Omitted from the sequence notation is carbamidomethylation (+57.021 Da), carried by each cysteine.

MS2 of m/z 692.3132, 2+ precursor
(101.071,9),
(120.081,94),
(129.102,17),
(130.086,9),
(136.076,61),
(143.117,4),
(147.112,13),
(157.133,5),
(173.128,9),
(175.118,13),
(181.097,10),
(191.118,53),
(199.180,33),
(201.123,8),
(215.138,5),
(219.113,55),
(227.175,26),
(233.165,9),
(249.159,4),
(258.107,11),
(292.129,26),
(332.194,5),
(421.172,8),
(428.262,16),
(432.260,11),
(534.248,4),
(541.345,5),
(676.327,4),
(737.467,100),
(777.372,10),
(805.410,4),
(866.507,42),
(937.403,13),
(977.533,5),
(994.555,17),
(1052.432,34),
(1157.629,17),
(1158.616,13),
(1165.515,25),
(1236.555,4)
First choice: FALDCTEDWVK
Assignment confidence: confident, 99%
Alternative assignments: none close
Modified residues: only the fixed ones | Calculated monoisotopic mass: 1382.6177 Da | Error: -4.2 ppm | Explained intensity: 43% | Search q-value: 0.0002 | Residues the ladder does not order: E7-D8, W9-V10
Fragment annotation: 120.081 [immonium F]; 129.102 [y1-H2O]; 130.086 [y1-NH3]; 147.112 [y1]; 191.118 [a2]; 219.113 [b2]; 332.194 [b3]; 432.260 [y3]; 676.327 [y5]; 777.372 [y6]; 937.403 [y7]; 1052.432 [y8]; 1165.515 [y9]; 1236.555 [y10]

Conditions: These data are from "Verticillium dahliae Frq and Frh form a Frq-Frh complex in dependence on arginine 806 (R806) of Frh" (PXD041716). In terms of species, the sample is from Verticillium dahliae JR2. The study tests whether the clock proteins Frq and Frh of the plant pathogenic fungus Verticillium dahliae form a complex, and whether this depends on arginine 806 of Frh. GFP pull-downs from strains expressing Frh-GFP or Frh(R806H)-GFP were compared with a wild-type control carrying free GFP, in three biological replicates. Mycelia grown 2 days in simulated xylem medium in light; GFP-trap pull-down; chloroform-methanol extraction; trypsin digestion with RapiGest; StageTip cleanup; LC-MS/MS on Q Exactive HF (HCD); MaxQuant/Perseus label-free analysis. Recorded for this sample: strain: JR2; material: mycelium; medium: simulated xylem medium; time: 2 days; extract: GFP pull-down eluate. The protease used was trypsin. The peptides were measured on Q Exactive HF. Where isotope peaks gave a fragment's charge, it was converted to its singly charged m/z.